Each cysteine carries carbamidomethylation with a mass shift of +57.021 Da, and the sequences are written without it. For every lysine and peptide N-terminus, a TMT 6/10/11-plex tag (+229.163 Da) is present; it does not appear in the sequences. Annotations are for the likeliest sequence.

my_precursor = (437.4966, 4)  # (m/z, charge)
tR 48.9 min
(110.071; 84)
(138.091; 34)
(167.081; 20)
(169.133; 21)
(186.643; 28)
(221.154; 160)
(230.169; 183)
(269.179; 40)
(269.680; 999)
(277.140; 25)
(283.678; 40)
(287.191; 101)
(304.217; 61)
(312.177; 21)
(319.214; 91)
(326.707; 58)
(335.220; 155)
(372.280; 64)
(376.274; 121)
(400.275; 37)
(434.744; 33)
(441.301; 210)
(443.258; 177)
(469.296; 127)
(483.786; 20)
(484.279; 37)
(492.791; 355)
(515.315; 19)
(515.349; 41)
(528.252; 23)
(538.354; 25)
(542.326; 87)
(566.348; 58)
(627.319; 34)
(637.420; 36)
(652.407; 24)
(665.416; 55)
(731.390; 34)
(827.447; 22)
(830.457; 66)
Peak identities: y1 (376.274); y3^2+ (335.220); y5^2+ (443.258); y6^2+ (492.791); y7^2+ (542.326); b1 (287.191); b2 (400.275); y2-17 (515.349); y3-17 (652.407); y3-17^2+ (326.707); y5-17^2+ (434.744); y6-18^2+ (483.786); y6-17^2+ (484.279); b3-98 (469.296); b4-98 (566.348); b5-98 (665.416); a2 (372.280); imm H (110.071); intact tag (230.169)
Peptide call: GIS(+79.97)PVVSEHRK [0.99]
Calculated mass: 1745.9595 Da | Mass error: -1.3 ppm | Explained intensity: 47% | Backbone bonds with an ion: 7 of 10 | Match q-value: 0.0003 | Protein: Ataxin-2 (ATXN2, Q99700) | Position in protein: 782-792

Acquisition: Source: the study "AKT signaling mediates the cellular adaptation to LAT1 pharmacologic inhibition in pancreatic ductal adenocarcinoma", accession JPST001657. Source species: Homo sapiens. The digesting enzyme was trypsin. What were the spectra measured on? Q Exactive.